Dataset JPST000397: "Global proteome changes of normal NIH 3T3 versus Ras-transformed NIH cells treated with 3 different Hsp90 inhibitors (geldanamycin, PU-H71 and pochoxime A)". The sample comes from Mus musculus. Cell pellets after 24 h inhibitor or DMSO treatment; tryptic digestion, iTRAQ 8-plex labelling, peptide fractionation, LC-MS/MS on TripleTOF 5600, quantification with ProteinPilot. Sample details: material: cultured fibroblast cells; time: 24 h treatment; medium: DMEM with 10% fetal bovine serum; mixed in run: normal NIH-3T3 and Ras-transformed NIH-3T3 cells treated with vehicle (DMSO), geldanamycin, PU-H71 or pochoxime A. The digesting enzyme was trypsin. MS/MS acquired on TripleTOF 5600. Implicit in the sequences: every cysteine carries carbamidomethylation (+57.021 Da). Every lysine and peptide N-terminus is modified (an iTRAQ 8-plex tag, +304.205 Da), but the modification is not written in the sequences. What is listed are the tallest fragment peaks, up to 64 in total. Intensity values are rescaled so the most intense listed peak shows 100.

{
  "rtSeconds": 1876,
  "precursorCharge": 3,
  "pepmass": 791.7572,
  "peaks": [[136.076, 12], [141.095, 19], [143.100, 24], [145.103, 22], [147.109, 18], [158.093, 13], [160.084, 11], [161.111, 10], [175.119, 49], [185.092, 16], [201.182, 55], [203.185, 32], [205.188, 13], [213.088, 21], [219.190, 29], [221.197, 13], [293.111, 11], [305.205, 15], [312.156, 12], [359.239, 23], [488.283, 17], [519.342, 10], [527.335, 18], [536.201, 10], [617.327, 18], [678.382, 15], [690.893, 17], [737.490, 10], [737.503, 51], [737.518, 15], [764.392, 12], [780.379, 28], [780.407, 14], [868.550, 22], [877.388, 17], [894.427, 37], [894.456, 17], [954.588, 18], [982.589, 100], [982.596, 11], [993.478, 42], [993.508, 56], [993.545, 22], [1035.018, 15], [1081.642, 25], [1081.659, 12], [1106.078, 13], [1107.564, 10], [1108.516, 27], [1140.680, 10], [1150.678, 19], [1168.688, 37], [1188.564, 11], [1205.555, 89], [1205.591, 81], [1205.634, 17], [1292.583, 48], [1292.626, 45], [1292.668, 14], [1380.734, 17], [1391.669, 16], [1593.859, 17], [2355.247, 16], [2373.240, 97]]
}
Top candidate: KMNVSPDVNYEELAR [99%]
Modifications: only the fixed ones
Calculated monoisotopic mass: 2372.2620 Da
Precursor error: -5.1 ppm
Protein's organism: Mus musculus
Precursor neutral mass: 2372.250 Da
Ion assignments: y10 = 1205.591, y8 = 993.508, y1 = 175.119, y11 = 1292.626, b5 = 1168.688, y7 = 894.427, y6 = 780.379, y9 = 1108.516, y3 = 359.239, b2 = 868.550, b5-H2O = 1150.678, y5 = 617.327, a3 = 954.588, y4 = 488.283, b9 = 1593.859, b7^2+ = 690.893, y7-NH3 = 877.388, y12 = 1391.669, b1 = 737.518, y1-NH3 = 158.093, b4 = 1081.659, imm Y = 136.076, PDV internal = 312.156, b3 = 982.596, y10-NH3 = 1188.564, NYEE internal = 536.201